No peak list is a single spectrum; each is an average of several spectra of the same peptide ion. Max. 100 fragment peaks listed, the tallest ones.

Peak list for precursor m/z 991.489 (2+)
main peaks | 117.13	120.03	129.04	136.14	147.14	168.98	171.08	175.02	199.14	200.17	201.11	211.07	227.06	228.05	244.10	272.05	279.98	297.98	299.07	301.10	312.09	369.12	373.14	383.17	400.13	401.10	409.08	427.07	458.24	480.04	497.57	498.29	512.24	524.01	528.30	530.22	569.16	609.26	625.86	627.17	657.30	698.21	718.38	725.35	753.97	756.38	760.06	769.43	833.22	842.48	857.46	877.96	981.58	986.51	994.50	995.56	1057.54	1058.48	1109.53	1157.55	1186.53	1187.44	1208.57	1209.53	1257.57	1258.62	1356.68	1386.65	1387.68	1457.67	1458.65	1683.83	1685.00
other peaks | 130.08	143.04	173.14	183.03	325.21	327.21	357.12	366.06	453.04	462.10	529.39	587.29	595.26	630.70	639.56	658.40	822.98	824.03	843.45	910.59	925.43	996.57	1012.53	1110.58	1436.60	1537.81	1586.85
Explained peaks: [(147.14, "y1"), (244.10, "y2"), (301.10, "y3"), (400.13, "y4"), (528.30, "y5"), (657.30, "y6"), (756.38, "y7"), (857.46, "y8"), (986.51, "y9"), (1057.54, "y10"), (1186.53, "y11"), (1257.57, "y12"), (1386.65, "y13"), (1457.67, "y14"), (1683.83, "y16"), (842.48, "y16²⁺"), (877.96, "y17²⁺"), (228.05, "b2"), (725.35, "b7"), (925.43, "b9"), (129.04, "y1-H2O"), (227.06, "y2-NH3"), (383.17, "y4-NH3"), (211.07, "b2-NH3"), (1208.57, "b12-H2O"), (1436.60, "b14-H2O"), (658.40, "y6 13C"), (1058.48, "y10 13C"), (1187.44, "y11 13C"), (1209.53, "b12-H2O 13C"), (1258.62, "y12 13C"), (1387.68, "y13 13C"), (1458.65, "y14 13C"), (1685.00, "y16 13C")]
Top hit: VQAPEAEAEAETVEQVGPK
Reliability: 0.99
Modified residues: none
Monoisotopic mass: 1980.9640 Da

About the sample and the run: The sample under study is from Zea mays. Fragmentation type: HCD. The fragment scans are low resolution (about ±0.5 m/z).